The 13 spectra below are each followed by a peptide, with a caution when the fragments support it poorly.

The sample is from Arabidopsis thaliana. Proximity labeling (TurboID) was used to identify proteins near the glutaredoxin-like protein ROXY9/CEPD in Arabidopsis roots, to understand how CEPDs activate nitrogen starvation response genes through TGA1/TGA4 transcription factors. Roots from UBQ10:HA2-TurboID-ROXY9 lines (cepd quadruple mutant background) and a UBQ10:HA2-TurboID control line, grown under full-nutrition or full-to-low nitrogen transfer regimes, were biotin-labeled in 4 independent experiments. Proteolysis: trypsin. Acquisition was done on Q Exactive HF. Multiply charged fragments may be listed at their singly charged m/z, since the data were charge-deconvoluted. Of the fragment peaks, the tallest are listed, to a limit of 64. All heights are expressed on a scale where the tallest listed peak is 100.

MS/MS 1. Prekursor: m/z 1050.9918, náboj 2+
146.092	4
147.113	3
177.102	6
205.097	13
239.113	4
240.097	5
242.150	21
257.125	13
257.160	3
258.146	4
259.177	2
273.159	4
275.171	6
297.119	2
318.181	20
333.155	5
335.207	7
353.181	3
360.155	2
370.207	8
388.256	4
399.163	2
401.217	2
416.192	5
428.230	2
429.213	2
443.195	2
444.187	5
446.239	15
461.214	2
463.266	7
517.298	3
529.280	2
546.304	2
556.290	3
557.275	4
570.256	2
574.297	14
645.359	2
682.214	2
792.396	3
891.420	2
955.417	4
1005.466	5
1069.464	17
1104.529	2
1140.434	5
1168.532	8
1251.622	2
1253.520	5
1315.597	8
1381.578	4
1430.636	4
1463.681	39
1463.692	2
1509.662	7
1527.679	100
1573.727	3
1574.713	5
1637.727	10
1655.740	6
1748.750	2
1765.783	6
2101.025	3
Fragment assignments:
y1: 147.113
a2: 177.102
b2: 205.097
int LQ: 242.150
int QQ: 257.125
y2-H2O: 257.160
y2-NH3: 258.146
y2: 275.171
b3: 318.181
int PDF: 360.155
int LQQ: 370.207
y3: 388.256
b4-H2O: 428.230
b4-NH3: 429.213
b4: 446.239
y4: 517.298
a5: 546.304
b5-H2O: 556.290
b5-NH3: 557.275
b5: 574.297
y5: 645.359
y6: 792.396
y7-CH4SO: 891.420
y7: 955.417
y8-CH4SO: 1005.466
y8: 1069.464
y9-CH4SO: 1104.529
y9: 1168.532
y10: 1315.597
y11: 1430.636
y12-CH4SO: 1463.681
y12-H2O: 1509.662
y12: 1527.679
y13-H2O: 1637.727
y13: 1655.740
y14-H2O: 1765.783
Match: GFLQQPDFVNM(+31.99)M(+15.99)QEIQK (fairly high, 90%)

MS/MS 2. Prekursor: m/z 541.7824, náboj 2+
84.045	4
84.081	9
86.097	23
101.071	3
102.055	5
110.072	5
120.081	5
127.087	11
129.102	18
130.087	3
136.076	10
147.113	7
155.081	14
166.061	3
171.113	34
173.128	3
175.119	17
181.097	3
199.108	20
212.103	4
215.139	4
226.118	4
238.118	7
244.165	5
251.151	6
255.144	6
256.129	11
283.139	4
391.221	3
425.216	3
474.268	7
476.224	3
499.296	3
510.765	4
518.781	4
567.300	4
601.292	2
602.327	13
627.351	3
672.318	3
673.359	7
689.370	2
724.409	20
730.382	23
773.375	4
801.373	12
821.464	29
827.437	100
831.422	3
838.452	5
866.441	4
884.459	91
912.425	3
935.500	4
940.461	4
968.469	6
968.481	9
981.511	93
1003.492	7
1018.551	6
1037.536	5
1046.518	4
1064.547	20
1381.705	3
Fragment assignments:
Imm-Q-NH3: 84.045
Imm-L/I: 86.097
Imm-Q: 101.071
int PG-CO: 127.087
int PG: 155.081
a2: 171.113
y1: 175.119
b2-H2O: 181.097
b2: 199.108
int GPG: 212.103
int PGA: 226.118
b3-H2O: 238.118
b3: 256.129
int GPGA: 283.139
y4: 474.268
y5: 602.327
y6: 673.359
y7: 730.382
y8: 827.437
y9-H2O: 866.441
y9: 884.459
y10: 981.511
Match: TPGPGAQS(+27.99)ALR (fairly high, 85%)

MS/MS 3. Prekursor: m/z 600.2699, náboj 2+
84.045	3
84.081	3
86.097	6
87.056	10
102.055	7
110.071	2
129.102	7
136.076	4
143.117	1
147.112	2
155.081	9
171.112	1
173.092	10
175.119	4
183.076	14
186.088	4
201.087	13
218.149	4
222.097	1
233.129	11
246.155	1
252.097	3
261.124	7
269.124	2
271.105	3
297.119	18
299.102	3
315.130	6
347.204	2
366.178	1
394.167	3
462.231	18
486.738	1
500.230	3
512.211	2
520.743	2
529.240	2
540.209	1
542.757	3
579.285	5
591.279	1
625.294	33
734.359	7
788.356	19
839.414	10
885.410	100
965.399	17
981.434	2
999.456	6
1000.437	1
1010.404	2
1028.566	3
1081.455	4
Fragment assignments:
Imm-E-H2O: 84.045
Imm-N: 87.056
a1: 102.055
Imm-Y: 136.076
a2: 173.092
y1: 175.119
b2-H2O: 183.076
int AN: 186.088
b2: 201.087
int PY-CO: 233.129
y2: 246.155
int PY: 261.124
b3-H2O: 297.119
b3: 315.130
y3: 347.204
y4: 462.231
y8²⁺: 500.230
y5: 625.294
y6: 788.356
y7: 885.410
y8-H2O: 981.434
y8: 999.456
Match: EANPYYS(+27.99)TAR (fairly high, 85%)

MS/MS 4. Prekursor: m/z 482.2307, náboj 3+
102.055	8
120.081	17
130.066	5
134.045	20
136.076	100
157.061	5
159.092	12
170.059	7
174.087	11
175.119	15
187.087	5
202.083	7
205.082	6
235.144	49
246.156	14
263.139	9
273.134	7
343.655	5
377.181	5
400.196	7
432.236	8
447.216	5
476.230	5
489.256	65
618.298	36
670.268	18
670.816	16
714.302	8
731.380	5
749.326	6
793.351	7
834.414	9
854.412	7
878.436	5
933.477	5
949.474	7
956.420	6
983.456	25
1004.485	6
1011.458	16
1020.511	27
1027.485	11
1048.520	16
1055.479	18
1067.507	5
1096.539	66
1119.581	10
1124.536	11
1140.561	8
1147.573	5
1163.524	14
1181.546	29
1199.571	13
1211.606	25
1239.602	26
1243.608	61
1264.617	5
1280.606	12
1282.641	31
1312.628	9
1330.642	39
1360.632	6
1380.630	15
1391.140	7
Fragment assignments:
Imm-E: 102.055
Imm-F: 120.081
Imm-W: 159.092
a2: 174.087
y1: 175.119
b2: 202.083
y2: 246.156
y3: 432.236
precursor-H2O³⁺: 476.230
y4: 489.256
y5: 618.298
b6: 714.302
y6: 731.380
y8: 983.456
y9: 1096.539
y10: 1243.608
y11-H2O: 1312.628
y11: 1330.642
Match: NSFIETLEGWAR with a sodium ion in place of a proton (+21.982 Da); the site is not settled (fairly high, 90%)

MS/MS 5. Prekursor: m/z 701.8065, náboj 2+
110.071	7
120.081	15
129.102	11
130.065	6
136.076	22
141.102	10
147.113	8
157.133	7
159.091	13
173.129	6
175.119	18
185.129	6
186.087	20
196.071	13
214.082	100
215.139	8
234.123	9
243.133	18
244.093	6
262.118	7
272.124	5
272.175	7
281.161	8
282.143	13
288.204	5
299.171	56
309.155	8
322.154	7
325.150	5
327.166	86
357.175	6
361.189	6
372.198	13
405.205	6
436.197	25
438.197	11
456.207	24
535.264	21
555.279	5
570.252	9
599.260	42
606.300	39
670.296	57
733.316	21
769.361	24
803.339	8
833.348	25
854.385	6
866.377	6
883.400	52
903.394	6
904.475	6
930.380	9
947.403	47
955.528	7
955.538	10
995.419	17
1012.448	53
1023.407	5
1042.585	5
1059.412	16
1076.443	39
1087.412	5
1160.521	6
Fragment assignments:
Imm-Y: 136.076
int AL-CO: 157.133
y1: 175.119
int AL: 185.129
a2: 186.087
b2-H2O: 196.071
b2: 214.082
int LE-CO: 215.139
int LE: 243.133
int EN: 244.093
a3: 299.171
b3-H2O: 309.155
y2: 322.154
b3: 327.166
int LEN: 357.175
y3-CH4SO: 372.198
y3: 436.197
b4-H2O: 438.197
b4: 456.207
y4-CH4SO: 535.264
b5: 570.252
y4: 599.260
y5-CH4SO: 606.300
y5: 670.296
b6: 733.316
y6-CH4SO: 769.361
y7-CH4SO: 883.400
y7-NH3: 930.380
y7: 947.403
y8-CH4SO: 1012.448
y8-NH3: 1059.412
y8: 1076.443
Match: (+27.99)-NALENYAYNM(+15.99)R (fairly high, 85%)

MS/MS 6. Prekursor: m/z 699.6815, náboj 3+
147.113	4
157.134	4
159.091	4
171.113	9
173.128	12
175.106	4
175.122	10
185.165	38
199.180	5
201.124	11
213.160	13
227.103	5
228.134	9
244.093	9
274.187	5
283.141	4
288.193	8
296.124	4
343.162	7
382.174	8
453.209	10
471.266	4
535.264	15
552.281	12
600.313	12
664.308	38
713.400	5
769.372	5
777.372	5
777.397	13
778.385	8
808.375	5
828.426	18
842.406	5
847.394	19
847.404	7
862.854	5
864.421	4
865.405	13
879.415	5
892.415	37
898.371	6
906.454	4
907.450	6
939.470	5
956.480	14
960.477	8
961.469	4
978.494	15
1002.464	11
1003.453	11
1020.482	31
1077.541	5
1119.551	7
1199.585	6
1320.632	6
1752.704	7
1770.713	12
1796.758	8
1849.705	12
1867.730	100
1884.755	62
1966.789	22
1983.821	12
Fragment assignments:
b2: 171.113
y1: 175.122
y2: 274.187
int GQP: 283.141
int VQD: 343.162
int VD(-18.01)GQ: 382.174
y4-CH4SO: 471.266
y4: 535.264
b6: 552.281
y5-CH4SO: 600.313
y5: 664.308
y6: 777.397
b8: 778.385
y7-CH4SO: 828.426
b9-H2O: 847.394
b9: 865.405
y7: 892.415
y8-CH4SO: 956.480
b10-H2O: 960.477
b10-NH3: 961.469
b10: 978.494
y8-H2O: 1002.464
y8-NH3: 1003.453
y8: 1020.482
b11: 1077.541
y9: 1119.551
b13: 1320.632
Match: VAVD(-18.01)GQPESIVQDIENM(+15.99)VR (medium, 80%)

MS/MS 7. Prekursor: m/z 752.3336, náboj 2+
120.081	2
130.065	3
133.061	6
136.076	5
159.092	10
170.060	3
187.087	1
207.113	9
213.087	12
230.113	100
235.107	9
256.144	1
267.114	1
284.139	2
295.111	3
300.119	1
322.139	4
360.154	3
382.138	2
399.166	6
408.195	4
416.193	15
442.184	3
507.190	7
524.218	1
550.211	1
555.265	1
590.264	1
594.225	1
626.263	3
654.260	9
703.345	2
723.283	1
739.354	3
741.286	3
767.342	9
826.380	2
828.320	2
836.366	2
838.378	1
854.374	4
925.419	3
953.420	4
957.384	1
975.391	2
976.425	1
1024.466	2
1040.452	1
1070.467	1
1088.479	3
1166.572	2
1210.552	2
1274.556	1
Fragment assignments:
Imm-F: 120.081
y1: 133.061
Imm-Y: 136.076
Imm-W: 159.092
a2: 207.113
y2-NH3: 213.087
y2: 230.113
b2: 235.107
int WP-CO: 256.144
int FM(+15.99)-CO: 267.114
int WP: 284.139
int FM(+15.99): 295.111
int SPD: 300.119
b3: 322.139
int PDF: 360.154
y3-NH3: 399.166
int M(+15.99)FI: 408.195
y3: 416.193
int PDFM(+15.99): 507.190
int FM(+15.99)FI: 555.265
int PDFM(+15.99)F: 654.260
int PDFM(+15.99)FI: 767.342
b7: 828.320
y7-NH3: 953.420
b8-H2O: 957.384
b8: 975.391
b9-H2O: 1070.467
b9: 1088.479
b10-CH4SO: 1210.552
b10: 1274.556
Match: AYSPDFM(+15.99)FIWPN (fairly high, 90%); else AYSP(+15.99)DFMFIWPN (very low, 5%)
The peaks do not settle the modification site.

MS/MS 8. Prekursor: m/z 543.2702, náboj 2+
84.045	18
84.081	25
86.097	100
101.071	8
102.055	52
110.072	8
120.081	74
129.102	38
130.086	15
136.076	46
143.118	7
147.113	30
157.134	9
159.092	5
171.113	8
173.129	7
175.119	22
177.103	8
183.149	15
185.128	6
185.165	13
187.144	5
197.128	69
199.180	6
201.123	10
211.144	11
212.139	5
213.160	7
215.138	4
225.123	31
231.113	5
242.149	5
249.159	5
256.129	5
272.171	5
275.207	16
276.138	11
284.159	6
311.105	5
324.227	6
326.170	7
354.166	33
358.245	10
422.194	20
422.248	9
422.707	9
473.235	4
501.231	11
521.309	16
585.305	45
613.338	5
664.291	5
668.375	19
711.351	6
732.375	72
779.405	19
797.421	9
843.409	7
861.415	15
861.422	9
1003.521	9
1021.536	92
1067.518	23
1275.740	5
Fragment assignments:
a1: 84.045
Imm-K-NH3: 84.081
Imm-L/I: 86.097
Imm-E: 102.055
Imm-F: 120.081
y1-H2O: 129.102
y1-NH3: 130.086
Imm-Y: 136.076
y1: 147.113
a2: 197.128
b2: 225.123
y2: 275.207
int M(+15.99)K: 276.138
int YM(+15.99): 311.105
a3: 326.170
b3: 354.166
y3-CH4SO: 358.245
a4: 473.235
b4: 501.231
y4-CH4SO: 521.309
y4: 585.305
b5: 664.291
y5-CH4SO: 668.375
y5: 732.375
y6-CH4SO: 797.421
y6-H2O: 843.409
y6: 861.415
Match: E(-18.01)LEFYM(+15.99)KK (fairly high, 85%)

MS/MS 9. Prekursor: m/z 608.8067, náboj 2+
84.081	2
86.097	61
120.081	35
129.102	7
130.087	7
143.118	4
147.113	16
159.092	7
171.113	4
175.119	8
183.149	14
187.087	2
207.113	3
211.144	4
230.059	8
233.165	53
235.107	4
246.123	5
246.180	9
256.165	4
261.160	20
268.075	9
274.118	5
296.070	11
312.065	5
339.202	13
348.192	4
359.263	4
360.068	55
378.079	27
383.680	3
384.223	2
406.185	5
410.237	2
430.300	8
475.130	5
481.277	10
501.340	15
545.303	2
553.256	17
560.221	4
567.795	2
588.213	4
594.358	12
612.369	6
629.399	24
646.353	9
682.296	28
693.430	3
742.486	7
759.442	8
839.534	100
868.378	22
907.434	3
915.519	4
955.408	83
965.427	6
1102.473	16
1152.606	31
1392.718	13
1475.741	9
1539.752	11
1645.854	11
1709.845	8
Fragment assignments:
Imm-K-NH3: 84.081
Imm-L/I: 86.097
y1-H2O: 129.102
y1-NH3: 130.087
y1: 147.113
y2: 246.180
int AAL: 256.165
int PLQ: 339.202
y3: 359.263
b3-H2O: 360.068
b3: 378.079
int LQAA: 384.223
int PLQA: 410.237
y4: 430.300
b4: 475.130
int PLQAA: 481.277
y5: 501.340
a5: 560.221
b5: 588.213
int PLQAAL: 594.358
y6-NH3: 612.369
y6: 629.399
y7: 742.486
y8: 839.534
b9-CH4SO: 907.434
Match: C(+39.99)SM(+15.99)PLQAALVK (medium, 75%)

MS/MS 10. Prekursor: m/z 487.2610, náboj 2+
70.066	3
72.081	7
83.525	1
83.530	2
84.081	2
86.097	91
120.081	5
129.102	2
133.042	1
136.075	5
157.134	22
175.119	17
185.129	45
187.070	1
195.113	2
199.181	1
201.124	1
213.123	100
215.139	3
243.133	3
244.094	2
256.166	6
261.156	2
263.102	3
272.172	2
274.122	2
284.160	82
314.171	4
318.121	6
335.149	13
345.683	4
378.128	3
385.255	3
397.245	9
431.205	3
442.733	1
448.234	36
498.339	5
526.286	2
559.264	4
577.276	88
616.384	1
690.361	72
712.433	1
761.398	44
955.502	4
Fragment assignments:
Imm-L/I: 86.097
Imm-C(cam): 133.042
y1: 175.119
a2: 185.129
b2-H2O: 195.113
b2: 213.123
int LE-CO: 215.139
int LE: 243.133
a3: 256.166
int LC(+57.02): 274.122
b3: 284.160
int ALE: 314.171
y2-NH3: 318.121
y2: 335.149
y5²⁺: 345.683
b4: 397.245
y3-NH3: 431.205
y3: 448.234
b5: 526.286
y4-H2O: 559.264
y4: 577.276
y5: 690.361
y6: 761.398
Match: (+27.99)-AIALELC(+57.02)R (fairly high, 85%)

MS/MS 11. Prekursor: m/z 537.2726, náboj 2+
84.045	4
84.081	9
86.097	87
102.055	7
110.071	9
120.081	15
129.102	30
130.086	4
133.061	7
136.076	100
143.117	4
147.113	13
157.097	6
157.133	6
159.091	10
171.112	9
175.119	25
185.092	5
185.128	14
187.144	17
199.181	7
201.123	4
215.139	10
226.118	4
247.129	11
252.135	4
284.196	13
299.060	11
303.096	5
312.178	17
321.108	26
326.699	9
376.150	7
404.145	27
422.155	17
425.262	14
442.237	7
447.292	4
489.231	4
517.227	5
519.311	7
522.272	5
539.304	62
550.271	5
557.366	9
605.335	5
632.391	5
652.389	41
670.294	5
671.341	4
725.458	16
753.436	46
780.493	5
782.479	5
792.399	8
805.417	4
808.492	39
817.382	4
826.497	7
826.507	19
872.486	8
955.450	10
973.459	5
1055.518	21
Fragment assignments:
Imm-E-H2O: 84.045
Imm-L/I: 86.097
Imm-E: 102.055
Imm-H: 110.071
Imm-Y: 136.076
y1: 175.119
int TI-CO: 187.144
int TI: 215.139
b2-H2O: 303.096
y2: 312.178
b2: 321.108
y5²⁺: 326.699
b3-H2O: 404.145
b3: 422.155
y3: 425.262
b4-H2O: 517.227
y4: 539.304
y5: 652.389
y6: 753.436
Match: (+27.99)-EYTINLHR (medium, 75%)

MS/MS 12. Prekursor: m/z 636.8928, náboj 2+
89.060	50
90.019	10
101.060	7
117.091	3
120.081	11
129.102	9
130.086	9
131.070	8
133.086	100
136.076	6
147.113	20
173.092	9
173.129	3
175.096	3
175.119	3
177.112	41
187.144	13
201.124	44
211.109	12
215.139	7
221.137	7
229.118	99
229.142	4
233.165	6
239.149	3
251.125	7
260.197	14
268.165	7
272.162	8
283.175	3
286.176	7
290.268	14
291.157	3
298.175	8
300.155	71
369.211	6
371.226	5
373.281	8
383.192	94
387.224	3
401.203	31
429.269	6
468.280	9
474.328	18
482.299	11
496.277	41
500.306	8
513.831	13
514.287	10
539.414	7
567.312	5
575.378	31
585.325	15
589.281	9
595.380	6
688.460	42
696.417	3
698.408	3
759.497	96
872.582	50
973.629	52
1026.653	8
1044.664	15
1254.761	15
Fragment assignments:
y1-H2O: 129.102
y1-NH3: 130.086
y1: 147.113
int AT: 173.092
int TL-CO: 187.144
a2: 201.124
b2-H2O: 211.109
int TL: 215.139
b2: 229.118
y2: 260.197
int IAT-H2O: 268.165
a3: 272.162
int IAT: 286.176
b3: 300.155
y3: 373.281
b4-H2O: 383.192
int AITT: 387.224
b4: 401.203
int ITTL: 429.269
y4: 474.328
b5-H2O: 496.277
y10-H2O²⁺: 513.831
b5: 514.287
b6-H2O: 567.312
y5: 575.378
b6: 585.325
y6: 688.460
b7: 698.408
y7: 759.497
y8: 872.582
y9: 973.629
y10-H2O: 1026.653
y10: 1044.664
Match: (+27.99)-SIATLAITTLLK (medium, 65%); else S(+27.99)IATLAITTLLK (very low, 25%)
The peaks do not settle the modification site.

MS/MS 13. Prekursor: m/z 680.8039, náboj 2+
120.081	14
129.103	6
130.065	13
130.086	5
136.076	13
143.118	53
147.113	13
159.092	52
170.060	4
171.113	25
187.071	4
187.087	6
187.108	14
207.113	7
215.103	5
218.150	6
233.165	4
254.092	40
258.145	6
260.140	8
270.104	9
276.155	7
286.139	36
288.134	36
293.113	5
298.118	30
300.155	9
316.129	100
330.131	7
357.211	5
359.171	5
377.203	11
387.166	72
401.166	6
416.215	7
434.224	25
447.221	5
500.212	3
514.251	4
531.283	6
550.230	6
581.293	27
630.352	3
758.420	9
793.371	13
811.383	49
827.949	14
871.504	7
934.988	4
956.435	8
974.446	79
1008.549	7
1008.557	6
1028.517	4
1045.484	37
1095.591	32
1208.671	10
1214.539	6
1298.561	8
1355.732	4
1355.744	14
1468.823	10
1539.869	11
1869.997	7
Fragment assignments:
Imm-F: 120.081
y1-H2O: 129.103
y1-NH3: 130.086
Imm-Y: 136.076
y1: 147.113
Imm-W: 159.092
y2-H2O: 258.145
y2: 276.155
a2: 288.134
int YE: 293.113
b2-H2O: 298.118
b2: 316.129
a3: 359.171
y3: 377.203
b3: 387.166
y4-H2O: 416.215
y4: 434.224
b4: 550.230
y5: 581.293
y7-H2O: 793.371
y7: 811.383
y8-H2O: 956.435
y8: 974.446
y9: 1045.484
y10-NH3: 1214.539
Match: (+27.99)-TWAYETFGTEK (medium, 80%); else T(+27.99)WAYETFGTEK (very low, 10%)
The peaks do not settle the modification site.